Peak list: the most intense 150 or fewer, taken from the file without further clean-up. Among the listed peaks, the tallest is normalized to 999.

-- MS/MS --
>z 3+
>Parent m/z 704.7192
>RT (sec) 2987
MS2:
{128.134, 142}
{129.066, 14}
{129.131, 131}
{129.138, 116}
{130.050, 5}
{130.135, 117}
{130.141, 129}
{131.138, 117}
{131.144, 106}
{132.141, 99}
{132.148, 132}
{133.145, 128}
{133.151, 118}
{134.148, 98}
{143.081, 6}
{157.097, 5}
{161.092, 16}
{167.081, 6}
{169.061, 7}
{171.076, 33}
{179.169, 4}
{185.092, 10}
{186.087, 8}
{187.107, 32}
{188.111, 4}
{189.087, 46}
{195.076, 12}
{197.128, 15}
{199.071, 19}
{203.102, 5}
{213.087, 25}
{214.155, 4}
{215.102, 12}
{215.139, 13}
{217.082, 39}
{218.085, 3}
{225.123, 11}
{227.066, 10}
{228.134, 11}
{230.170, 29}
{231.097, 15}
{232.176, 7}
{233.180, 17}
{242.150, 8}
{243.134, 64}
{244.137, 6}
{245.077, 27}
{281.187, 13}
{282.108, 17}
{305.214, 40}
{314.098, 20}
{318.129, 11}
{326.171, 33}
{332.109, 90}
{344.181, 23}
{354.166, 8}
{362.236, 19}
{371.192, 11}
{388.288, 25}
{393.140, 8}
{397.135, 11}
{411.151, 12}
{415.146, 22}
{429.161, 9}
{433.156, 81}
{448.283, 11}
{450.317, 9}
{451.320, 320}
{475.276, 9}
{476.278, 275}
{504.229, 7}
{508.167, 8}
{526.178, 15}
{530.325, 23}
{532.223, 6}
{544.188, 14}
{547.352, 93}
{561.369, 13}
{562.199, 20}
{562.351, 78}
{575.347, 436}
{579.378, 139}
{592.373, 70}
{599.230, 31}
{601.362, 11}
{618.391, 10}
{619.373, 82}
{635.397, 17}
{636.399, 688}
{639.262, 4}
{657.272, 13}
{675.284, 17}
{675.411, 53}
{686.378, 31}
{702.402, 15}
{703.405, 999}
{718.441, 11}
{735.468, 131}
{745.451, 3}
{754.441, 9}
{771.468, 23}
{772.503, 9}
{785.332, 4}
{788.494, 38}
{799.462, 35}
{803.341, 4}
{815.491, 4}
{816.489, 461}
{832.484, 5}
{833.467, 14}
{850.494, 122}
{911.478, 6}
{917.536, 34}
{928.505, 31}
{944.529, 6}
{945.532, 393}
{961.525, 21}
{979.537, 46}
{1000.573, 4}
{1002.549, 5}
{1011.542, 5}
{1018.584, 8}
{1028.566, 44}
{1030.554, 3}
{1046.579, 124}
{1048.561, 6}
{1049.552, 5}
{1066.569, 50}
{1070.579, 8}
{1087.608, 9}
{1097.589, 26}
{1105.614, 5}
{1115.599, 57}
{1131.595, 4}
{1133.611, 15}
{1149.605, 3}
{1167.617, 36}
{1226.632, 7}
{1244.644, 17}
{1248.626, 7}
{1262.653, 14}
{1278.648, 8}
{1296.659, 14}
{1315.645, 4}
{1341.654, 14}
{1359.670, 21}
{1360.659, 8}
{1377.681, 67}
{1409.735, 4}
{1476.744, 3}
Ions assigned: y1 (451.320), y2 (579.378), y3 (636.399), y4 (735.468), y5 (850.494), y6 (979.537), y7 (1066.569), y8 (1167.617), y9 (1296.659), y10 (1409.735), b1 (362.236), b2 (476.278), b3 (575.347), b5 (816.489), b6 (945.532), b7 (1046.579), b8 (1133.611), b9 (1262.653), b10 (1377.681), b11 (1476.744), y2-18 (561.369), y2-17 (562.351), y3-18 (618.391), y3-17 (619.373), y4-17 (718.441), y5-18 (832.484), y5-17 (833.467), y6-18 (961.525), y7-18 (1048.561), y7-17 (1049.552), y8-18 (1149.605), y9-18 (1278.648), b4-17 (686.378), b5-17 (799.462), b6-17 (928.505), b7-18 (1028.566), b8-18 (1115.599), b9-18 (1244.644), b10-18 (1359.670), a2 (448.283), a3 (547.352), a5 (788.494), a6 (917.536), a7 (1018.584), a8 (1105.614), internal-VG (157.097), internal-TS-28 (161.092), internal-TS-18 (171.076), internal-GQ (186.087), internal-DV-28 (187.107), internal-TS (189.087), internal-SE-18 (199.071), internal-ET-28 (203.102), internal-ET-18 (213.087), internal-QL-28 (214.155), internal-DV (215.102), internal-LE-28 (215.139), internal-SE (217.082), internal-LE-18 (225.123), internal-ED-18 (227.066), internal-VQ (228.134), internal-ET (231.097), internal-QL (242.150), internal-LE (243.134), internal-ED (245.077), internal-SED-18 (314.098), internal-ETS (318.129), internal-LET-18 (326.171), internal-SED (332.109), internal-LET (344.181), internal-QLE (371.192), internal-TSED (433.156), tag ion (305.214), reporter (128.134), reporter (129.131), reporter (129.138), reporter (130.135), reporter (130.141), reporter (131.138), reporter (131.144), reporter (132.141), reporter (132.148), reporter (133.145), reporter (133.151), reporter (134.148), internal-DV-28 M+1 (188.111), internal-SE M+1 (218.085), internal-LE M+1 (244.137)
Candidates, best first:
  [TMTpro]-GNVQLETSEDVGQK[TMTpro] | near certain, 99%
Elemental formula: C77[13C]14H152N20[15N]4O32; Calculated monoisotopic mass: 2111.1356 Da; Precursor error: +0.1 ppm; Backbone bonds with an ion: 13 of 13; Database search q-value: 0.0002; From protein: Inositol-trisphosphate 3-kinase A (Itpka, P17105); Protein positions: 149-162; Order taken from the database: none

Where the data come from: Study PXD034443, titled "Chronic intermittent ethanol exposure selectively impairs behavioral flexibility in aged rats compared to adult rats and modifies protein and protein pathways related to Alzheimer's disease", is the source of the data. Taxonomy: Rattus norvegicus. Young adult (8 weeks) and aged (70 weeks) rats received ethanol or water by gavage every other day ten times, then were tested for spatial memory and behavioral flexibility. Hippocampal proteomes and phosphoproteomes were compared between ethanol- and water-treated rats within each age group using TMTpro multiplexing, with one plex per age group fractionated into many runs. Sample details: material: hippocampus; time: aged (70 weeks old at start); tmt mix: ethanol gavage and water gavage rats; fraction: 17. The protease here was trypsin. Tandem mass spectra were obtained on Q Exactive HF.